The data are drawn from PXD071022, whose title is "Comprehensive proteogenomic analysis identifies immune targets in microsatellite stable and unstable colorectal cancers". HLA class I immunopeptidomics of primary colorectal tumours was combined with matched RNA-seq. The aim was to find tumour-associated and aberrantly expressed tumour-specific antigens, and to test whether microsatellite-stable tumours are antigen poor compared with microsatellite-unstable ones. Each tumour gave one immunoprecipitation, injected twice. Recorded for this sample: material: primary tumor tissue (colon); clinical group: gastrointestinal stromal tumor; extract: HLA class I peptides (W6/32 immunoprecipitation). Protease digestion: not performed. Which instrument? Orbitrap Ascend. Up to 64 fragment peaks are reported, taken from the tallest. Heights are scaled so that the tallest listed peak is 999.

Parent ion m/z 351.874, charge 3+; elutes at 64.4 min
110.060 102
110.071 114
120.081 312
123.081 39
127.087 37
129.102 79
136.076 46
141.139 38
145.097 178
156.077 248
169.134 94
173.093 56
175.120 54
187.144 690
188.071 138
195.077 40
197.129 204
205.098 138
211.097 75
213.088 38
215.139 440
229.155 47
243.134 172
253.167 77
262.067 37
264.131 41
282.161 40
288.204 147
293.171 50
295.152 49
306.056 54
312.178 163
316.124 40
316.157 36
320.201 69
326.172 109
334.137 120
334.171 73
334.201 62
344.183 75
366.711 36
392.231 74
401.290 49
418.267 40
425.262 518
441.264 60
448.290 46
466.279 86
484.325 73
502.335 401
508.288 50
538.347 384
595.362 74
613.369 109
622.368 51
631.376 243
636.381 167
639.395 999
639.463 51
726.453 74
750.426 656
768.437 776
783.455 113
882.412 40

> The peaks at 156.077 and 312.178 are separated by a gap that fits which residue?
The observed gap, 156.101, agrees with the residue mass of arginine (R), 156.101.

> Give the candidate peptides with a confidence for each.
ATLETILRH (secure, 99%)

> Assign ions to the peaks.
  110.071 H immonium
  145.097 a2
  156.077 y1
  173.093 b2
  187.144 internal TL-CO
  197.129 internal TL-H2O
  215.139 internal TL
  243.134 internal LE
  295.152 y2-NH3
  312.178 y2
  320.201 y5++
  326.172 internal TLE-H2O
  344.183 internal TLE
  425.262 y3
  441.264 y7++
  484.325 internal TILR
  538.347 y4
  622.368 y5-NH3
  639.395 y5
  750.426 y6-H2O
  768.437 y6

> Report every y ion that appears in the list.
y1, y2, y3, y4, y5, y6 and y7.